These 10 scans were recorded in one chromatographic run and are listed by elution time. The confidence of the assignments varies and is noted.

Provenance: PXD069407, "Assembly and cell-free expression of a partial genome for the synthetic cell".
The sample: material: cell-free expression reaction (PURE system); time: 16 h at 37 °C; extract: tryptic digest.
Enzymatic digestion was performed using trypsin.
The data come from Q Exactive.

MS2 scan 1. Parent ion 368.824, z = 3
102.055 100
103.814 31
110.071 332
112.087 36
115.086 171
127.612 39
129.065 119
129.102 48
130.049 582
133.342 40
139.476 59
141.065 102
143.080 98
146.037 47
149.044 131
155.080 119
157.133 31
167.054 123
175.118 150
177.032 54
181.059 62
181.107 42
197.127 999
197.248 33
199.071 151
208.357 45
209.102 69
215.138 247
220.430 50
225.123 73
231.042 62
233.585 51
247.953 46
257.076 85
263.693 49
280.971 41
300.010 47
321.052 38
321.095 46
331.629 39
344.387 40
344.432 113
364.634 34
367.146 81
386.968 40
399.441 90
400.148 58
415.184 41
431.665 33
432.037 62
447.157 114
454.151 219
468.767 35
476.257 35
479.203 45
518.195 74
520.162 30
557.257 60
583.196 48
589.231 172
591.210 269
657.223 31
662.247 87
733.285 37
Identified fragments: -
First choice: none found

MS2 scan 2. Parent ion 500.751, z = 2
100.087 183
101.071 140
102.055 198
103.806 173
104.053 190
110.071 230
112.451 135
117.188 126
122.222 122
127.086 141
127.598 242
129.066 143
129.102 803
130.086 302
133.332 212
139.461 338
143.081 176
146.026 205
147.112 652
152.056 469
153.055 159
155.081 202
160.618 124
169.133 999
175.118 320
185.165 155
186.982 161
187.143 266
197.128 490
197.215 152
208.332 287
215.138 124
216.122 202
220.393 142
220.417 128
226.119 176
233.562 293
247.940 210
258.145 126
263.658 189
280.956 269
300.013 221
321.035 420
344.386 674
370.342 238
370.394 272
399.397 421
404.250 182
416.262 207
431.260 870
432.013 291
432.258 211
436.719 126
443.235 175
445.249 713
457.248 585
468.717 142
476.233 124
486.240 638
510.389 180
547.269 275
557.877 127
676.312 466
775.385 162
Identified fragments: 101.071 [a2]; 102.055 [Imm-E]; 129.066 [b2]; 129.102 [y1-H2O]; 130.086 [y1-NH3]; 147.112 [y1]; 226.119 [b3]; 258.145 [y2-H2O]; 436.719 [y8++]; 476.233 [y4]; 547.269 [y5]; 676.312 [y6]; 775.385 [y7]
First choice: AGPVEAAEEK
Estimated probability: 90%
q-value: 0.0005
Protein match: Large ribosomal subunit protein bL12 (rplL, P0A7K4)
Cleavage: one end was not made by the enzyme

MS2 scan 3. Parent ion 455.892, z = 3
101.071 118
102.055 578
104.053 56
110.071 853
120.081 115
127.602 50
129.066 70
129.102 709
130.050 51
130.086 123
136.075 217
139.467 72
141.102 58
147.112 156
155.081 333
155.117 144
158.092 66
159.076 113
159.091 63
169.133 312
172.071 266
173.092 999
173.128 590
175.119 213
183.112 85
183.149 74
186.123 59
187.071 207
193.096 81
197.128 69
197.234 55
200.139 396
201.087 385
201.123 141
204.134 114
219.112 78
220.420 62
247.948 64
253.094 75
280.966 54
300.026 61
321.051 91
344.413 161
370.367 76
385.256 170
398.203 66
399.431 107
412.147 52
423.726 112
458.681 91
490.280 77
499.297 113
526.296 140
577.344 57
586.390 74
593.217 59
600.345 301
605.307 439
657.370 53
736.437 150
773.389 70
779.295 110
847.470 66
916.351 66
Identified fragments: 102.055 [Imm-E]; 110.071 [Imm-H]; 173.092 [a2]; 201.087 [b2]; 398.203 [y3]; 526.296 [y4]; 736.437 [y6]; 847.470 [y7-H2O]
First choice: AENGEEPIKEHL
Estimated probability: 65%

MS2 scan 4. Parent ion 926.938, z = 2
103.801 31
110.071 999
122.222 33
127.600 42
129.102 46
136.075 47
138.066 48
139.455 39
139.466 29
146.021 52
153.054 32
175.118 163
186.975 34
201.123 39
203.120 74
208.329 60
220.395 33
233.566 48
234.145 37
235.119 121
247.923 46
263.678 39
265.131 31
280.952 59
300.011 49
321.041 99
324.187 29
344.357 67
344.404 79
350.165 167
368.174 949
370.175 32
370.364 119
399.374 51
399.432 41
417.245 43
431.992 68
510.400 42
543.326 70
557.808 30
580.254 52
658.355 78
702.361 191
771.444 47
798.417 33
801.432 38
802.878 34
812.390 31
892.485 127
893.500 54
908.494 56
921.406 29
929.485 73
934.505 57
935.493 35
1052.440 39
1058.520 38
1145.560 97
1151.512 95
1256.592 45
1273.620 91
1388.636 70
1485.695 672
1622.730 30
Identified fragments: 110.071 [Imm-H]; 175.118 [y1]; 203.120 [a2]; 235.119 [HP internal]; 350.165 [b3-H2O]; 368.174 [b3]; 417.245 [y3]; 580.254 [b5]; 702.361 [y6]; 801.432 [y7]; 802.878 [y14-H2O++]; 929.485 [y8]; 1052.440 [b9]; 1058.520 [y9]; 1145.560 [y10]; 1151.512 [b10]; 1256.592 [y11-NH3]; 1273.620 [y11]; 1388.636 [y12]; 1485.695 [y13]
First choice: MVHPDQSEQVPGMIER
Estimated probability: 99%
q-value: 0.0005
Protein match: Small ribosomal subunit protein bS6 (rpsF, P0A4D1)
Cleavage: one end was not made by the enzyme

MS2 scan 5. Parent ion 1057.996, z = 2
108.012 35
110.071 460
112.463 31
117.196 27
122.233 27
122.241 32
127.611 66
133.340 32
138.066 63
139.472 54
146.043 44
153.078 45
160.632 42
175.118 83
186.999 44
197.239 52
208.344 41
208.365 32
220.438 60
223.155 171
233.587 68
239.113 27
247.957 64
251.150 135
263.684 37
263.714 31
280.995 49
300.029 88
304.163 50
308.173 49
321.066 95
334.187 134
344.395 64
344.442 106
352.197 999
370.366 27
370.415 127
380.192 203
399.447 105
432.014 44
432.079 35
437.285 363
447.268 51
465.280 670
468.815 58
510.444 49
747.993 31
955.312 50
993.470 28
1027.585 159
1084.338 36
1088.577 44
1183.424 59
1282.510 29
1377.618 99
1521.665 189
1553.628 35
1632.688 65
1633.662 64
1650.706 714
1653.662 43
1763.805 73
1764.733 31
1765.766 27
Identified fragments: 110.071 [Imm-H]; 175.118 [y1]; 223.155 [HL-CO internal]; 239.113 [TH internal]; 251.150 [HL internal]; 304.163 [y2]; 334.187 [b3-H2O]; 352.197 [b3]; 437.285 [a4]; 447.268 [b4-H2O]; 465.280 [b4]; 955.312 [y5]; 1183.424 [y7]; 1282.510 [y8]; 1553.628 [y11]; 1632.688 [y12-H2O]; 1633.662 [y12-NH3]; 1650.706 [y12]; 1763.805 [y13]
First choice: ITHLPTGIVVEC(+305.07)QDER
Estimated probability: 85%
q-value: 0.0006
Protein match: Peptide chain release factor 1 (prfA, P0A7I2)

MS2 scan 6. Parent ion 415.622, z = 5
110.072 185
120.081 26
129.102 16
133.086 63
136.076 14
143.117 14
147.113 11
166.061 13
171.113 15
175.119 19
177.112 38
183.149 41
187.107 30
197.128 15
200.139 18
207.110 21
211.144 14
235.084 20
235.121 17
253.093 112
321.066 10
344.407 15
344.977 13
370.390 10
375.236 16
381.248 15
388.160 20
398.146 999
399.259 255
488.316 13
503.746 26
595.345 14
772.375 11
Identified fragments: 110.072 [Imm-H]; 129.102 [y1-H2O]; 147.113 [y1]; 171.113 [y3++]; 197.128 [b2-H2O]; 503.746 [y9++]; 772.375 [y7]
First choice: ITNITDVTPIPHN(+0.98)GCRPPK
Estimated probability: 45%

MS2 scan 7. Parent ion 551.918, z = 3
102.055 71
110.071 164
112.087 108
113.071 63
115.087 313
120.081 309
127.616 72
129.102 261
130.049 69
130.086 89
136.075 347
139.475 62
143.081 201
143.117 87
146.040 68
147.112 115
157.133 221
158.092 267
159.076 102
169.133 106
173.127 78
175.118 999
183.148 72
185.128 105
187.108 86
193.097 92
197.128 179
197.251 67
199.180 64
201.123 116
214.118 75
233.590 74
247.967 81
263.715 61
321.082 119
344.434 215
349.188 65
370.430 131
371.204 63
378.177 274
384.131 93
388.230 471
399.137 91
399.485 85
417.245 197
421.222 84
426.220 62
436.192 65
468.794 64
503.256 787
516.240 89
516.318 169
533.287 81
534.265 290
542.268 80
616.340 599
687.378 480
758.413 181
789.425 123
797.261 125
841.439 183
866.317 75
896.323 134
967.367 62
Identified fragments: 112.087 [Imm-R-NH3]; 115.087 [a2]; 143.081 [b2]; 157.133 [AI-CO internal]; 158.092 [y1-NH3]; 159.076 [AS internal]; 173.127 [IS-CO internal]; 175.118 [y1]; 185.128 [AI internal]; 201.123 [IS internal]; 214.118 [NV internal]; 371.204 [y3-NH3]; 388.230 [y3]; 503.256 [y4]; 616.340 [y5]; 687.378 [y6]; 758.413 [y7]; 797.261 [b8]; 896.323 [b9]; 967.367 [b10]
First choice: AAISQASDVAALDNVR and an iron(III) ion in place of three protons (+52.911 Da), position not fixed by the fragments
Estimated probability: 90%
Protein match: Phenylalanine--tRNA ligase alpha subunit (pheS, P67037)

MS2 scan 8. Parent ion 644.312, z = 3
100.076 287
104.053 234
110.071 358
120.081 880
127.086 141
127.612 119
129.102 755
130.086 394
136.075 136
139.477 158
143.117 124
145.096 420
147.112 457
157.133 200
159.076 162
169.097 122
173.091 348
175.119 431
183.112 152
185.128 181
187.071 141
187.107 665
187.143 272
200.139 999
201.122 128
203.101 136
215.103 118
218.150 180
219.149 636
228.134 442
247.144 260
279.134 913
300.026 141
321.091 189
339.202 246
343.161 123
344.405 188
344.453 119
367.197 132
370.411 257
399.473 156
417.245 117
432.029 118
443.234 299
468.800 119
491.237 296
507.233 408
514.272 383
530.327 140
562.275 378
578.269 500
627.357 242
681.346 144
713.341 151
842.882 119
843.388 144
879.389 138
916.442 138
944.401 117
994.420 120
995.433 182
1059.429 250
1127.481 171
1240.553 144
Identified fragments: 104.053 [Imm-M]; 120.081 [Imm-F]; 175.119 [y1]; 219.149 [a2]; 247.144 [b2]; 443.234 [y5-CH4SO]; 507.233 [y5]; 514.272 [y6-CH4SO]; 578.269 [y6]; 627.357 [y7-CH4SO]; 681.346 [y15-CH4SO++]; 713.341 [y15++]; 842.882 [y17++]; 843.388 [y17++ iso1]; 1127.481 [b11]; 1240.553 [b12]
First choice: VFMQPASEGTGIIAGGAM(+15.99)R, carrying a sodium ion in place of a proton (+21.982 Da) at an undetermined site
Estimated probability: 40%

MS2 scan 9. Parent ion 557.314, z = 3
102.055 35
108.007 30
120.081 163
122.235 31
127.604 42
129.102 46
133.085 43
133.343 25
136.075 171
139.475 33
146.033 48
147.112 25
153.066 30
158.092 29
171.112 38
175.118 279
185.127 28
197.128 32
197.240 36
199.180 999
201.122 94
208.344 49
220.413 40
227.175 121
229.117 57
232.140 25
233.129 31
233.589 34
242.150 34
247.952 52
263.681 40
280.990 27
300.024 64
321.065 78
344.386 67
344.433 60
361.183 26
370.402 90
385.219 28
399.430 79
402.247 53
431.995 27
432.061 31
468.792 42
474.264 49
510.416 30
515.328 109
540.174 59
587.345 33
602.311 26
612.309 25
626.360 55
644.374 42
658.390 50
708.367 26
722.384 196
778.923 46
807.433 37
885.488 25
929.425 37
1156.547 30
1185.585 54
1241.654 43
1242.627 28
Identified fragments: -
First choice: no reliable match

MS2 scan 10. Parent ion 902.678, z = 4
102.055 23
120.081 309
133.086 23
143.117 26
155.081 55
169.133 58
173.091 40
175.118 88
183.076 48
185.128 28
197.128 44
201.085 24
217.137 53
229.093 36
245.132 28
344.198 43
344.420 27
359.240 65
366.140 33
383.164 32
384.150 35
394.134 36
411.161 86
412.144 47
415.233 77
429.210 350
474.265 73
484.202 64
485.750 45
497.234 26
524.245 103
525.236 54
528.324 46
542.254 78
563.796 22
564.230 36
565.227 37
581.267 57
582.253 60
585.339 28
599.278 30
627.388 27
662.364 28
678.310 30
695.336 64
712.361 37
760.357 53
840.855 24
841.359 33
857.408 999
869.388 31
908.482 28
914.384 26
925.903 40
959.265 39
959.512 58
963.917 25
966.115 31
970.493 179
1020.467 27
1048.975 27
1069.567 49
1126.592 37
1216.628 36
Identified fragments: 102.055 [a1]; 120.081 [Imm-F]; 155.081 [PG internal]; 169.133 [PV-CO internal]; 173.091 [a2]; 175.118 [y1]; 183.076 [b2-H2O]; 185.128 [AI internal]; 197.128 [PV internal]; 201.085 [b2]; 229.093 [NN internal]; 344.198 [PVF internal]; 359.240 [y3]; 384.150 [PGND internal]; 411.161 [b4-H2O]; 412.144 [b4-NH3]; 415.233 [PVFA internal]; 429.210 [y8++]; 474.265 [y4]; 485.750 [y9++]; 524.245 [b5-H2O]; 525.236 [b5-NH3]; 542.254 [b5]; 581.267 [b6-H2O]; 582.253 [b6-NH3]; 599.278 [b6]; 627.388 [PVFAIV internal]; 695.336 [b7-NH3]; 712.361 [b7]; 760.357 [y7]; 857.408 [y8]; 869.388 [y16++]; 908.482 [b9]; 970.493 [y9]; 1069.567 [y10]; 1126.592 [b11]; 1216.628 [y11]
First choice: EANNLGIPVFAIVDTNSDPDGVDFVIPGNDDAIR with a calcium ion in place of two protons (+37.947 Da); the site is not settled
Estimated probability: 40%